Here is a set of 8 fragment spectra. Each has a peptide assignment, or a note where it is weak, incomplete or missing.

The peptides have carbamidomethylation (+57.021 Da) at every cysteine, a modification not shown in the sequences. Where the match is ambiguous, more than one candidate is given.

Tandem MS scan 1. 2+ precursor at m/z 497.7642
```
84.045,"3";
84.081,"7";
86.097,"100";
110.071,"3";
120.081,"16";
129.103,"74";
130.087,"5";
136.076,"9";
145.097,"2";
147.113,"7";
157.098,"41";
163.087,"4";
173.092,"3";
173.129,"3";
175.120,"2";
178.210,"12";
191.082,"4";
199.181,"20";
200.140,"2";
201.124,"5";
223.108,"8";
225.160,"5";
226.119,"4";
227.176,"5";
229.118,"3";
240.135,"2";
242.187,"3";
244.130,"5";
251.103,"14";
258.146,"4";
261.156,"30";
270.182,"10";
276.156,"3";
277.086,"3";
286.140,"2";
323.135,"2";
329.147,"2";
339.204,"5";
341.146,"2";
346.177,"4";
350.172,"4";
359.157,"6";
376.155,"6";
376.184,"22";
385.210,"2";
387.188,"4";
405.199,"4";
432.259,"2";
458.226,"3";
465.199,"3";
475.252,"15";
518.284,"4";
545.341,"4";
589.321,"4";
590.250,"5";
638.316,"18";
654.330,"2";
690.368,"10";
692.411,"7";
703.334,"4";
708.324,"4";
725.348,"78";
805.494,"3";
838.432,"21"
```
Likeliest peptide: (+42.01)-LISYVDNK as its M+1 isotope
Certainty: probable
Other contenders: -
Chemical formula: C45H72N10O15 | Explained intensity: 65%
Labelled peaks: 84.081 (Imm-K-NH3); 86.097 (Imm-L/I); 129.103 (y1-H2O); 130.087 (y1-NH3); 136.076 (Imm-Y); 147.113 (y1); 173.129 (internal IS-CO); 201.124 (internal IS); 223.108 (internal SY-CO); 244.130 (y2-NH3); 251.103 (internal SY); 261.156 (y2); 329.147 (internal VDN); 350.172 (internal SYV); 359.157 (y3-NH3); 376.184 (y3); 458.226 (y4-NH3); 465.199 (internal SYVD); 475.252 (y4); 638.316 (y5); 708.324 (y6-NH3); 725.348 (y6); 838.432 (y7)

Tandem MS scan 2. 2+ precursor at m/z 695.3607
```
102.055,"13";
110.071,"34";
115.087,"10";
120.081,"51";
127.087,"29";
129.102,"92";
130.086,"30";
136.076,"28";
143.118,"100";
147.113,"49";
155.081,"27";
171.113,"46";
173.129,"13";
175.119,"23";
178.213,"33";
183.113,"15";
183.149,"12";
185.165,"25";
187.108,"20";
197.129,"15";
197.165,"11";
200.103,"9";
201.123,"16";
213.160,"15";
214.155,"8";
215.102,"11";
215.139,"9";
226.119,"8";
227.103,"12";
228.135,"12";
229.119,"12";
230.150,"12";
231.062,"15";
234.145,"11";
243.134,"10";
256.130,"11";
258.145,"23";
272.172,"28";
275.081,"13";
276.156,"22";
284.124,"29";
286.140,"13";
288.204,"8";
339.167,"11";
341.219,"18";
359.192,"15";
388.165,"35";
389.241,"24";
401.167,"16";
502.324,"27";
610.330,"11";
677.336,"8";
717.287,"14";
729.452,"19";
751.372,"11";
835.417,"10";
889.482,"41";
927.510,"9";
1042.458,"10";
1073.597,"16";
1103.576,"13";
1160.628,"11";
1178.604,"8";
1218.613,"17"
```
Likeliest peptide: GLDDVCNIIIEK as its M+1 isotope
Certainty: secure
Other contenders: -
Chemical formula: C59H101N15O21S | Explained intensity: 45%
Labelled peaks: 102.055 (Imm-E); 129.102 (y1-H2O); 130.086 (y1-NH3); 143.118 (a2); 147.113 (y1); 171.113 (b2); 258.145 (a3); 276.156 (y2); 286.140 (b3); 341.219 (internal NII); 388.165 (internal CNI); 389.241 (y3); 401.167 (b4); 502.324 (y4); 729.452 (y6); 889.482 (y7); 1103.576 (y9); 1218.613 (y10)

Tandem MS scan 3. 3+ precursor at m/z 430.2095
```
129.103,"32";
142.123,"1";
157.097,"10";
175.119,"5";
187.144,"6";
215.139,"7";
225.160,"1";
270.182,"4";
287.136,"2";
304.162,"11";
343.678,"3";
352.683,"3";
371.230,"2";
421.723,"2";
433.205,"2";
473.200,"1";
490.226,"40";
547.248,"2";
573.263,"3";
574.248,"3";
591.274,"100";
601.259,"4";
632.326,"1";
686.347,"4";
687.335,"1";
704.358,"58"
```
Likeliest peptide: unidentified

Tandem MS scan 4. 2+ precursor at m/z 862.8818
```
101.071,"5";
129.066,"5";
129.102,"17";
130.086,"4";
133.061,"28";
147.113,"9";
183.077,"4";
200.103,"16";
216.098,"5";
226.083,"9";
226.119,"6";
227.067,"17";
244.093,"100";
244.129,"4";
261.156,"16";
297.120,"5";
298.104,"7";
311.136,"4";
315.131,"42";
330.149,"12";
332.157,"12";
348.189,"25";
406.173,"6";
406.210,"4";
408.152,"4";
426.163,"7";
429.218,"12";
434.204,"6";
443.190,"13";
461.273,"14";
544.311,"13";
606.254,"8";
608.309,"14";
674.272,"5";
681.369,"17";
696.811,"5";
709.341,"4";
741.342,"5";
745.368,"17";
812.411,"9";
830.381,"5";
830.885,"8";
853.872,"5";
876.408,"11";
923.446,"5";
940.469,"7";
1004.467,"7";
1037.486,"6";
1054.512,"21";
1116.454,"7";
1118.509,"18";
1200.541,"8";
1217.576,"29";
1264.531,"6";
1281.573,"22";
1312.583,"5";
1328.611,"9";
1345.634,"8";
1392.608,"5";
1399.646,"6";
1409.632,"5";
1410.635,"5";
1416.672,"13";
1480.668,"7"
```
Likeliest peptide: DQAQYNQMHM(+15.99)LSNK as its M+1 isotope
Certainty: secure
Other contenders: -
Chemical formula: C70H110N22O25S2 | Explained intensity: 79%
Labelled peaks: 101.071 (Imm-Q); 129.102 (y1-H2O); 130.086 (y1-NH3); 147.113 (y1); 200.103 (internal QA); 216.098 (a2); 226.083 (b2-H2O); 227.067 (b2-NH3); 244.093 (b2); 244.129 (y2-NH3); 261.156 (y2); 297.120 (b3-H2O); 298.104 (b3-NH3); 315.131 (b3); 348.189 (y3); 406.173 (internal QYN); 426.163 (b4-NH3); 443.190 (b4); 461.273 (y4); 544.311 (y5-CH4SO); 606.254 (b5); 608.309 (y5); 681.369 (y6-CH4SO); 696.811 (y11-NH3^2+); 745.368 (y6); 812.411 (y7-CH4SO); 830.381 (parent-CH4SO^2+); 830.885 (parent-CH4SO^2+ M+1); 853.872 (parent-NH3^2+); 876.408 (y7); 940.469 (y8-CH4SO); 1004.467 (y8); 1054.512 (y9-CH4SO); 1116.454 (b9); 1118.509 (y9); 1217.576 (y10-CH4SO); 1281.573 (y10); 1312.583 (b11-CH4SO); 1345.634 (y11-CH4SO); 1392.608 (y11-NH3); 1409.632 (y11); 1410.635 (y11 M+1); 1416.672 (y12-CH4SO); 1480.668 (y12)

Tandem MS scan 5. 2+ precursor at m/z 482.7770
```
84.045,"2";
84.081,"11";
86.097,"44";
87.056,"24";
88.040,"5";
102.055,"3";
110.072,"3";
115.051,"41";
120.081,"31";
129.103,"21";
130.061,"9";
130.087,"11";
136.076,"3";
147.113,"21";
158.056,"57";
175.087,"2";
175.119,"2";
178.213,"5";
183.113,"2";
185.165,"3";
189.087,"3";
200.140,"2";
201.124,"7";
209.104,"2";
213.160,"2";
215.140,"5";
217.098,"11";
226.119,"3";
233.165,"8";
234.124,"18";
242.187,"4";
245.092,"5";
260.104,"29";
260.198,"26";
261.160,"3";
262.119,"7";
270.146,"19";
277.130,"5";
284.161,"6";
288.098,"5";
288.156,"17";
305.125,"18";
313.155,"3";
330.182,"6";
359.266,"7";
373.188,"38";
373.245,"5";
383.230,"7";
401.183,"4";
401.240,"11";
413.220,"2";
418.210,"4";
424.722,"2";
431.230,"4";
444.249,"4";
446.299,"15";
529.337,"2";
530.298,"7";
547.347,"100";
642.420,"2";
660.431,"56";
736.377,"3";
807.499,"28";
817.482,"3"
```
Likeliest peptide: (+42.01)-N(+0.98)FITSVIK
Certainty: uncertain
Other contenders: (+42.01)-NFITSVIK as its M+1 isotope - outside chance
The 1 Da shift has two readings: isotope or deamidation.
Labelled peaks for the first candidate: 84.081 (Imm-K-NH3); 86.097 (Imm-L/I); 120.081 (Imm-F); 129.103 (y1-H2O); 130.087 (y1-NH3); 147.113 (y1); 185.165 (internal VI-CO); 189.087 (internal TS); 213.160 (internal VI); 215.140 (y4-NH3^2+); 233.165 (internal FI-CO); 242.187 (y2-H2O); 260.198 (y2); 261.160 (internal FI); 270.146 (internal TSV-H2O); 288.156 (internal TSV); 359.266 (y3); 401.240 (internal ITSV); 446.299 (y4); 529.337 (y5-H2O); 547.347 (y5); 642.420 (y6-H2O); 660.431 (y6); 807.499 (y7)

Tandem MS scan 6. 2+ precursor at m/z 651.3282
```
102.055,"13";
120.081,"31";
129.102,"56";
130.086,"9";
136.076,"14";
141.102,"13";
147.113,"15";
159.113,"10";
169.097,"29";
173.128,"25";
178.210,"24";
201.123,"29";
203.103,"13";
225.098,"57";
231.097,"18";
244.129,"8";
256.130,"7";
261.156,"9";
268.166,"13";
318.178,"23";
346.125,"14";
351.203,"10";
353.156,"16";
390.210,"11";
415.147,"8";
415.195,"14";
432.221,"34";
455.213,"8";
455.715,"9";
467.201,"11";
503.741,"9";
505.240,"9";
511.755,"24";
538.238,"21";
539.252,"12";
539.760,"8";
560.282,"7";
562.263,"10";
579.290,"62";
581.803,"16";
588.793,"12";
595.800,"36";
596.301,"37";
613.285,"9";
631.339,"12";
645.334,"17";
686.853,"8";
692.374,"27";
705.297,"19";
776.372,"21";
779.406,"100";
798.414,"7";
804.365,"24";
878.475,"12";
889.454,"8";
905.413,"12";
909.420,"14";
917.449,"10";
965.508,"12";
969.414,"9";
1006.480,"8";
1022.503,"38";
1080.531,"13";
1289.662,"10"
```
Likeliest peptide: no reliable match

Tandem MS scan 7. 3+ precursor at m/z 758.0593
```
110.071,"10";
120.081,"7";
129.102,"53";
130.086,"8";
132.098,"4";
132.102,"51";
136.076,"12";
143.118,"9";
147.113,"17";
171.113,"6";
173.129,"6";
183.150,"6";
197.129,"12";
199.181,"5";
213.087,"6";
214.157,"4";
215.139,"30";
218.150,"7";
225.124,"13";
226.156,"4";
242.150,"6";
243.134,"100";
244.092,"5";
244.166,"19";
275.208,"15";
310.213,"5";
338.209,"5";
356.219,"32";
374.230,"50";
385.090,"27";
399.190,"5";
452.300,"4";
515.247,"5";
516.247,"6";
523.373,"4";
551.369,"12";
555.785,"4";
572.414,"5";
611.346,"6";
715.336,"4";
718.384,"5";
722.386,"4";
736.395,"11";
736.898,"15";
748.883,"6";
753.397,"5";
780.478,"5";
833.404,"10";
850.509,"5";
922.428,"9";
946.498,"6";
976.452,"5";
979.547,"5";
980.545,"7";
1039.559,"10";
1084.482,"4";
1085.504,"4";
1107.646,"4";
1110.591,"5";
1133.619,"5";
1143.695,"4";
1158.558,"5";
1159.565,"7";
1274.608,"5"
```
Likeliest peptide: unidentified

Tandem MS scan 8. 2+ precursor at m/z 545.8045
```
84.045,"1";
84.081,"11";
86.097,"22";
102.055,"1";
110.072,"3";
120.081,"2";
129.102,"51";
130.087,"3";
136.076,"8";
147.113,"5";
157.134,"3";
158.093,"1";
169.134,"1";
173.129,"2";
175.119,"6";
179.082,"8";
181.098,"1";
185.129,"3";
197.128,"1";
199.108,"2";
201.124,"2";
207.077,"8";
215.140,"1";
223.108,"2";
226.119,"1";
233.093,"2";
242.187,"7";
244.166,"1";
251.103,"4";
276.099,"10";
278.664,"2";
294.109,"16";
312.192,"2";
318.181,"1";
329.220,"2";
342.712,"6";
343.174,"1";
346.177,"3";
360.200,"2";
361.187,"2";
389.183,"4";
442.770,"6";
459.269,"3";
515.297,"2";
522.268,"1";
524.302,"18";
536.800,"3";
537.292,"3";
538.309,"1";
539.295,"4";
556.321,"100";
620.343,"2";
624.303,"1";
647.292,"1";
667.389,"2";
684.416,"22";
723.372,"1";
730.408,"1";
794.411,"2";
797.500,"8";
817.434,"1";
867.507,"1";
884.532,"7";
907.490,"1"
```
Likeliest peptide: (+42.01)-YSLKPVANR as its M+1 isotope
Certainty: probable
Other contenders: -
Chemical formula: C49H80N14O14 | Explained intensity: 56%
Labelled peaks: 84.081 (Imm-K-NH3); 86.097 (Imm-L/I); 136.076 (Imm-Y); 158.093 (y1-NH3); 169.134 (internal PV-CO); 173.129 (internal SL-CO); 175.119 (y1); 197.128 (internal PV); 201.124 (internal SL); 242.187 (internal LK); 278.664 (y5^2+); 329.220 (internal SLK); 342.712 (y6^2+); 343.174 (y3-NH3); 360.200 (y3); 442.770 (y8^2+); 459.269 (y4); 539.295 (y5-NH3); 556.321 (y5); 667.389 (y6-NH3); 684.416 (y6); 730.408 (b6); 797.500 (y7); 867.507 (y8-NH3); 884.532 (y8)

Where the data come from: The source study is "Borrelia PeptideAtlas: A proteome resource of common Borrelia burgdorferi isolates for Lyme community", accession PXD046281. Species of origin: Borreliella burgdorferi. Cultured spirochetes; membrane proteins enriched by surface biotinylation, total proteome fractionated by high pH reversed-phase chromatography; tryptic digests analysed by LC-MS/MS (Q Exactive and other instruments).